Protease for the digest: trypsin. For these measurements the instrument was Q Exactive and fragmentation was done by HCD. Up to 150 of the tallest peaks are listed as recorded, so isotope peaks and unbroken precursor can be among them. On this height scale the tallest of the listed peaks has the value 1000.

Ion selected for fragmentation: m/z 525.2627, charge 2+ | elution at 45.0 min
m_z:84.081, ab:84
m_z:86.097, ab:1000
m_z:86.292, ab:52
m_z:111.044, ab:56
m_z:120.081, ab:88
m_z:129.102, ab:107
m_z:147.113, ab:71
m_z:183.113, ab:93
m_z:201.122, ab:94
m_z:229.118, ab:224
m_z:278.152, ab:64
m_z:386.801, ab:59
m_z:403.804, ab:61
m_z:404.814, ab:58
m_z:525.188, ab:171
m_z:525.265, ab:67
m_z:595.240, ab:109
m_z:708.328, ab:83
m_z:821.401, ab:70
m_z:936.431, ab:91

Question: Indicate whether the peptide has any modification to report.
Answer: None.

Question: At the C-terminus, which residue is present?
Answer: K, that is, lysine.

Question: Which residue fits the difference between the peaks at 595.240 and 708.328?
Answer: The two peaks differ by 113.088; this matches leucine or isoleucine (L/I), residue mass 113.084.

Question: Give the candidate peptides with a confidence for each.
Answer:
  LDLLDSDMK	0.99

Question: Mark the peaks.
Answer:
  84.081 imm. K-NH3
  86.097 imm. L/I
  129.102 y1-H2O
  147.113 y1
  201.122 a2
  229.118 b2
  278.152 y2
  525.265 parent++
  595.240 y5
  708.328 y6
  821.401 y7
  936.431 y8

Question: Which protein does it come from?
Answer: Antiviral protein SKI8 (SKI8, Q02793), residues 112 to 120.

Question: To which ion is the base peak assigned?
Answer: m/z 86.097 is labelled imm. L/I, which refers to the immonium ion of leucine or isoleucine.

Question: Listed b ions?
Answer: b2.